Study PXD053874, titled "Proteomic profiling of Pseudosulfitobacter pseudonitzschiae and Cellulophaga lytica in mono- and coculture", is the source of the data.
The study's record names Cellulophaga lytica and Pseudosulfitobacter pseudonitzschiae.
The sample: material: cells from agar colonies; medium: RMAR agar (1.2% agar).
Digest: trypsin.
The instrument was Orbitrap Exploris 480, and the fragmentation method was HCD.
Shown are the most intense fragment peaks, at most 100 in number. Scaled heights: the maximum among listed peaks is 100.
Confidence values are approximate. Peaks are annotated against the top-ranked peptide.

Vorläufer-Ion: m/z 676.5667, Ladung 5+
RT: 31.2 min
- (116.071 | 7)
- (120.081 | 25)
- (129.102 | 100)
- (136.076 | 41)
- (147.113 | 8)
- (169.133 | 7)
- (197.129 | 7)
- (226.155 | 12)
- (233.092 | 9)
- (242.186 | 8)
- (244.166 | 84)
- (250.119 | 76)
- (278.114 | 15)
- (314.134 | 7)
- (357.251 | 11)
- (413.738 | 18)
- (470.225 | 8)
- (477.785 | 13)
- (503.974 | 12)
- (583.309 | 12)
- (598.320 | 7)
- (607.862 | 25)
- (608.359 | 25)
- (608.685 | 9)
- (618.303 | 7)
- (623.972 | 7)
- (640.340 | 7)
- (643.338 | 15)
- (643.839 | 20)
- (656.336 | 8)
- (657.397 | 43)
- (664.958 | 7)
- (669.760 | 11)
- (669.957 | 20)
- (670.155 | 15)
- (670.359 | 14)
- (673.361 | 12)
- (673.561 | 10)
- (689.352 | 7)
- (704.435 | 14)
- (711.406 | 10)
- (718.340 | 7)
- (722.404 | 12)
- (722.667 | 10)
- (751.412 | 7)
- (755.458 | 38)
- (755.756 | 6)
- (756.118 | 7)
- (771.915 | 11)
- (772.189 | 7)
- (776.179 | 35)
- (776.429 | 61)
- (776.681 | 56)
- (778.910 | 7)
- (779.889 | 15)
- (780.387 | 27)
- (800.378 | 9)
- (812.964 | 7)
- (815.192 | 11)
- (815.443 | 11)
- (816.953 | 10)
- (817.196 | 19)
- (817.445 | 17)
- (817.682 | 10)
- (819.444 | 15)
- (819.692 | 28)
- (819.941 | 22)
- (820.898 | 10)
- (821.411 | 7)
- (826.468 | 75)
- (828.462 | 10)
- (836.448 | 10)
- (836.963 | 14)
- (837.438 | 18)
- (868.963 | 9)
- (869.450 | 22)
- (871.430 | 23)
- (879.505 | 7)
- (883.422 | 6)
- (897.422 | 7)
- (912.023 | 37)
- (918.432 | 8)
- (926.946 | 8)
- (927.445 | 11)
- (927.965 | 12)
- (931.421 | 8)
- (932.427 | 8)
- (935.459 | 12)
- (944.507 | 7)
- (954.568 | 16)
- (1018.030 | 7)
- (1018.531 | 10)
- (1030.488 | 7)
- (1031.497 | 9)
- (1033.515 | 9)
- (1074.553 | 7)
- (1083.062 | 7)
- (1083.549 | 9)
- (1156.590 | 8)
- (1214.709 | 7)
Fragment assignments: 147.113 y1 | 244.166 y2 | 357.251 y3 | 826.468 y8 | 413.738 y8^2 | 954.568 y9 | 477.785 y9^2 | 1214.709 y11 | 607.862 y11^2 | 657.397 y12^2 | 755.458 y14^2 | 503.974 y14^3 | 812.964 y15^2 | 912.023 y17^2 | 755.756 y21^3 | 278.114 b2 | 935.459 b16^2 | 623.972 b16^3 | 1033.515 b18^2 | 689.352 b18^3 | 1156.590 b20^2 | 129.102 y1-H2O | 226.155 y2-H2O | 711.406 y7-H2O | 926.946 b16-NH3^2 | 250.119 a2 | 169.133 PV-CO internal | 197.129 PV internal | 242.186 IK internal | 314.134 PTD internal | 470.225 PDSAV internal | 583.309 PDSAVL internal | 120.081 F immonium | 136.076 Y immonium | 608.359 y11^2 M+1 | 927.445 b16-NH3^2 M+1
Candidates:
#1 NYTDHIKELANEKPTDPVVFIKPDSAVLPK (confidence 90%)
Modified residues: none; Theoretical neutral mass: 3377.7871 Da; Error: +3.0 ppm; Protein match: Fumarylacetoacetate (FAA) hydrolase (Celly_0484, F0R9J7); Measured neutral mass: 3377.797 Da; Residues whose order the peaks leave open: N1-Y2, T3-L9, A10-K13, P14-T15, P17-V18, P23-V27